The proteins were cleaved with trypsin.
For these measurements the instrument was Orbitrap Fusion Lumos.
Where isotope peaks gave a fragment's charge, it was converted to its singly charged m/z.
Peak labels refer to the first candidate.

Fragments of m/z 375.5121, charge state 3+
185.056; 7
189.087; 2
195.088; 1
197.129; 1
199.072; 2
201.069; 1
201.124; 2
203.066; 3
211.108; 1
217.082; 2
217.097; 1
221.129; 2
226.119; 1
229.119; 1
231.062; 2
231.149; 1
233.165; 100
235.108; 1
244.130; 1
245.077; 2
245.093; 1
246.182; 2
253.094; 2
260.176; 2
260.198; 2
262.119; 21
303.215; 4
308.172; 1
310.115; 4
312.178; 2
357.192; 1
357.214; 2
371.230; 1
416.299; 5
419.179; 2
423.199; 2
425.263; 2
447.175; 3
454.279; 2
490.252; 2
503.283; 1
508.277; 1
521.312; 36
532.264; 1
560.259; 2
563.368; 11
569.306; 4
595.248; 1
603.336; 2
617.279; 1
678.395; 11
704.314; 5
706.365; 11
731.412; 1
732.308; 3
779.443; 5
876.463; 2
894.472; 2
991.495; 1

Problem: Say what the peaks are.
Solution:
303.215 y2
416.299 y3
563.368 y4
678.395 y5
779.443 y6
894.472 y7
231.062 b2
876.463 y7-H2O
991.495 y8-H2O
203.066 a2

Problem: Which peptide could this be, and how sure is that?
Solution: DDDTDFLKR
P(correct): 0.99